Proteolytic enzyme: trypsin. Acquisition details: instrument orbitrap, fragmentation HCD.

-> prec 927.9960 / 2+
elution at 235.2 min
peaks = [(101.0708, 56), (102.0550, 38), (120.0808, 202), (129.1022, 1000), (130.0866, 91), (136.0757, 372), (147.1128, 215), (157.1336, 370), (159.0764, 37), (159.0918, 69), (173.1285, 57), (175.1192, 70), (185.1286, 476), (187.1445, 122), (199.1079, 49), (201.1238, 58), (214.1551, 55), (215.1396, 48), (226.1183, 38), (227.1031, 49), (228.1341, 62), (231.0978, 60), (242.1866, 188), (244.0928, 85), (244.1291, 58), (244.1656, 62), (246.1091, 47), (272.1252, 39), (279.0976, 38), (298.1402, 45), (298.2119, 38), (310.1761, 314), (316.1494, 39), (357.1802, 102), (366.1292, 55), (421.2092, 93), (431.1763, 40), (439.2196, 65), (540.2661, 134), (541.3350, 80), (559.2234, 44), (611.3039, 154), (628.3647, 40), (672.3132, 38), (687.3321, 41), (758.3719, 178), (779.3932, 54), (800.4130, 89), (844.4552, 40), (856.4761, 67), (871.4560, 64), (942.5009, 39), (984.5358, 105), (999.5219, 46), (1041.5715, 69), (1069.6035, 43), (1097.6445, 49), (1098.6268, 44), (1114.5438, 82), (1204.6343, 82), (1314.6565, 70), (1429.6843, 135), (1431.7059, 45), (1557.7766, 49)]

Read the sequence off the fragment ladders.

The neutral mass calculated from the precursor m/z 927.9960 and charge 2+ is 1853.977 Da.

The y ladder begins at 19.018 (water plus a proton) and is read from the C-terminus:
y1 147.1128: +128.0950 = K
y2 310.1761: +163.0633 = Y
y3 439.2196: +129.0435 = E
y4 540.2661: +101.0465 = T
y5 611.3039: +71.0378 = A
y6 758.3719: +147.0680 = F
y7 871.4560: +113.0841 = L/I
y8 999.5219: +128.0659 = Q
y9 1114.5438: +115.0219 = D
y11 1314.6565: +200.1127 = perhaps L/I + S, or T + V (order unknown)
y12 1429.6843: +115.0278 = D
y13 1557.7766: +128.0923 = K
Last y -> MH+ (whole peptide): 297.21 = a gap of unknown composition

b ions, from the N-terminus, starting at a proton (1.007):
b2 185.1286: +184.1213 = perhaps A + L/I (order unknown)
b3 298.2119: +113.0833 = L/I
b5 541.3350: +243.1231 = perhaps D + K, or R + S (order unknown)
b6 628.3647: +87.0297 = S
b8 856.4761: +228.1114 = perhaps D + L/I, or E + V, or M + P (order unknown)
b9 984.5358: +128.0597 = Q

Between the cleavages of b 628.3647 and y 1114.5438, by the precursor mass: 113.08 = L/I

Result: [gap 184.1213]LKDSLDQLFATEYK, incomplete where a mass is shown. L stands for leucine or isoleucine, which have the same mass.

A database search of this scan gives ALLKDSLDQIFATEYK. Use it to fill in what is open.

184.1213 Da is AL, whose residues add up to 184.121.
The peptide's calculated mass is 1853.977 Da.

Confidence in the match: 99%
Ion assignments: 147.1128 [y1], 310.1761 [y2], 439.2196 [y3], 540.2661 [y4], 611.3039 [y5], 758.3719 [y6], 871.4560 [y7], 999.5219 [y8], 1114.5438 [y9], 1314.6565 [y11], 1429.6843 [y12], 1557.7766 [y13], 779.3932 [y13^2], 185.1286 [b2], 298.2119 [b3], 541.3350 [b5], 628.3647 [b6], 856.4761 [b8], 984.5358 [b9], 129.1022 [y1-18], 130.0866 [y1-17], 421.2092 [y3-18], 157.1336 [a2], 173.1285 [internal-SL-28], 201.1238 [internal-SL], 231.0978 [internal-TE], 242.1866 [internal-LK], 244.0928 [internal-DQ], 244.1291 [internal-KD], 298.1402 [internal-DSL-18], 316.1494 [internal-DSL], 431.1763 [internal-DSLD], 101.0708 [immonium Q], 102.0550 [immonium E], 120.0808 [immonium F], 136.0757 [immonium Y]